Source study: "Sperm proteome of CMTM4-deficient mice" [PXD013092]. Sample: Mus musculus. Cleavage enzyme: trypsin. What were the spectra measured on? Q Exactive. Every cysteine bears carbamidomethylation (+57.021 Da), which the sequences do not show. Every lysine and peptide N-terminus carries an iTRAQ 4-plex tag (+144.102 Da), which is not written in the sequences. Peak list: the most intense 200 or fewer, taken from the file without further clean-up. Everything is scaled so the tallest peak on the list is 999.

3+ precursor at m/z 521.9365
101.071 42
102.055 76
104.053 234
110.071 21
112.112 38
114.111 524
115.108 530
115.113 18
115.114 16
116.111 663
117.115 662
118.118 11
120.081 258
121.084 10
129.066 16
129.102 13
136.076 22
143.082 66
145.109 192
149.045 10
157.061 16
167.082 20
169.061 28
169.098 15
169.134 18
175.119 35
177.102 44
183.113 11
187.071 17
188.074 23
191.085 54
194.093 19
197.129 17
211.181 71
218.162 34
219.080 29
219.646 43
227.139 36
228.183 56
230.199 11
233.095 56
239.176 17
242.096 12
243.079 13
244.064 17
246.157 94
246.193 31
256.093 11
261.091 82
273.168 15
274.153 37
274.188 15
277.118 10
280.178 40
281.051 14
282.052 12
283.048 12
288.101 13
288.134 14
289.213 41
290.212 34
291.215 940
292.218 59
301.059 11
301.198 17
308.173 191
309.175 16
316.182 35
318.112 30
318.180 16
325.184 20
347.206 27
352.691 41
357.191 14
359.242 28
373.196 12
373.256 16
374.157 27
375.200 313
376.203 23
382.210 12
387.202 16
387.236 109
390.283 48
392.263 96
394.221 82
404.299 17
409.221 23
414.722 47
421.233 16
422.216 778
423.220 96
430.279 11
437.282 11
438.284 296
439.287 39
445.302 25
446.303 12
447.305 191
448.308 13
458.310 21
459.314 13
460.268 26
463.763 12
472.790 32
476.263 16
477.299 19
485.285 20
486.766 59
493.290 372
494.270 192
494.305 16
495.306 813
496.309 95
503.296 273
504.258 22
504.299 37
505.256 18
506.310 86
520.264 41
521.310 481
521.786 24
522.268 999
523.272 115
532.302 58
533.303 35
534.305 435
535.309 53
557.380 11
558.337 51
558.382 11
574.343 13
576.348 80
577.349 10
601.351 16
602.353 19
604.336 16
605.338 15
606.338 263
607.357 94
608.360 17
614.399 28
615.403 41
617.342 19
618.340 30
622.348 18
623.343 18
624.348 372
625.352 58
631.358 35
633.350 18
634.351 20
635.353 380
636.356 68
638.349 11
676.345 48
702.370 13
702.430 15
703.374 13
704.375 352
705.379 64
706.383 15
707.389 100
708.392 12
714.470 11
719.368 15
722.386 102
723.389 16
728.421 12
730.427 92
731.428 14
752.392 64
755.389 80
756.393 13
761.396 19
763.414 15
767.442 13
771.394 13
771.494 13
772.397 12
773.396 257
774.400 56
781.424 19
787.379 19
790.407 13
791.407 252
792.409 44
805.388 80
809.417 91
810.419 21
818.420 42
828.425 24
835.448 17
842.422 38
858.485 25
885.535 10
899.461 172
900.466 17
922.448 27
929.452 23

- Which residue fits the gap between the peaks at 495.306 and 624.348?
  Observed 129.042, residue mass 129.043, matched to glutamate (E).

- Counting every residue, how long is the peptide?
  11 residues.

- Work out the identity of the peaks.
  291.215	y1
495.306	y3
116.111	reporter
117.115	reporter
115.108	reporter
114.111	reporter
635.353	b4
624.348	y4
704.375	b5-H2O
375.200	b2
438.284	y2
606.338	y4-H2O
120.081	imm. F
791.407	b6-H2O
104.053	imm. M
145.109	intact tag
494.270	a3
722.386	b5
496.309	y3 13C
607.357	a4
246.157	b1
809.417	b6
261.091	ME internal
755.389	y5
102.055	imm. E
636.356	b4 13C
705.379	b5-H2O 13C
292.218	y1 13C
625.352	y4 13C
233.095	ME-CO internal
191.085	SM-CO internal
792.409	b6-H2O 13C
219.646	y2++
439.287	y2 13C
842.422	y6
218.162	a1
318.112	MEG internal
219.080	SM internal
169.061	EG-H2O internal
347.206	a2
922.448	b7-H2O
376.203	b2 13C
929.452	y7
504.258	b3-H2O
810.419	b6 13C
781.424	a6
617.342	b4-H2O
115.113	reporter
187.071	EG internal
608.360	a4 13C
723.389	b5 13C
115.114	reporter
706.383	b5-H2O 13C2
274.188	y1-NH3
357.191	b2-H2O
243.079	ME-H2O internal
756.393	y5 13C
118.118	reporter 13C
121.084	imm. F 13C
277.118	EF internal

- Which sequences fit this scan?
  TEFISSMEGFK (confidence 0.99)

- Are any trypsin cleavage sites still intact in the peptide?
  It has none.